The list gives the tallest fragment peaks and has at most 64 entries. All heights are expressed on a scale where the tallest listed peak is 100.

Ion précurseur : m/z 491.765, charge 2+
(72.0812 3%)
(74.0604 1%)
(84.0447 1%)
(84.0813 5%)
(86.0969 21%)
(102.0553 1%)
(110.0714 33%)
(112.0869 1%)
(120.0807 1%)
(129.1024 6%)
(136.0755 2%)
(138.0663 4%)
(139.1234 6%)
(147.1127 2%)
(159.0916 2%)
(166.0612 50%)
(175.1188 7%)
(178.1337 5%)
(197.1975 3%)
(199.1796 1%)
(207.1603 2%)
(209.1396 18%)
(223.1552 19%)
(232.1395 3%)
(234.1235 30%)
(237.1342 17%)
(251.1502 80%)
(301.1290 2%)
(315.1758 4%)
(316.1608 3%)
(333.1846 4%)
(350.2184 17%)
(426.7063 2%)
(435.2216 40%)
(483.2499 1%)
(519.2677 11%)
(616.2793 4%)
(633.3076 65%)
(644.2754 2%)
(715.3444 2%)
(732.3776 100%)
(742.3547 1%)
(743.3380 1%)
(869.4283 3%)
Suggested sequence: IHVNWTGR
How sure: 0.99
Could also be: -
Modified residues: none | Monoisotopic mass: 981.5144 Da | Matched intensity: 79% | Cleavages seen: 7 of 7 | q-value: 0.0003 | Protein match: 6-phosphogluconate dehydrogenase, decarboxylating (SMACR_02832, A0A8S9A005) | Position in protein: 474-481 | Protein's organism: Sordaria macrospora | Termini: one end was not made by the enzyme | Order taken from the database: none
Peak annotations: 175.1188 = y1; 232.1395 = y2; 333.1846 = y3; 519.2677 = y4; 633.3076 = y5; 732.3776 = y6; 869.4283 = y7; 435.2216 = y7²⁺; 251.1502 = b2; 350.2184 = b3; 315.1758 = y3-H2O; 316.1608 = y3-NH3; 616.2793 = y5-NH3; 715.3444 = y6-NH3; 426.7063 = y7-NH3²⁺; 223.1552 = a2; 483.2499 = precursor-NH3²⁺; 209.1396 = HV-CO internal; 237.1342 = HV internal; 301.1290 = NW internal; 72.0812 = immonium V; 74.0604 = immonium T; 86.0969 = immonium L/I; 110.0714 = immonium H; 112.0869 = immonium R-NH3; 159.0916 = immonium W

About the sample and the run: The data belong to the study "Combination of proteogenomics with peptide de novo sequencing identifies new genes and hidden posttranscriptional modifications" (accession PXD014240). The sample is from Sordaria macrospora. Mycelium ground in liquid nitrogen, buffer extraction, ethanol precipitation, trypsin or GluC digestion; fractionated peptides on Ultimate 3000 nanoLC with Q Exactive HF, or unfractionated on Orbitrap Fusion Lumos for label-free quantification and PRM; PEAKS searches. Digestion: trypsin.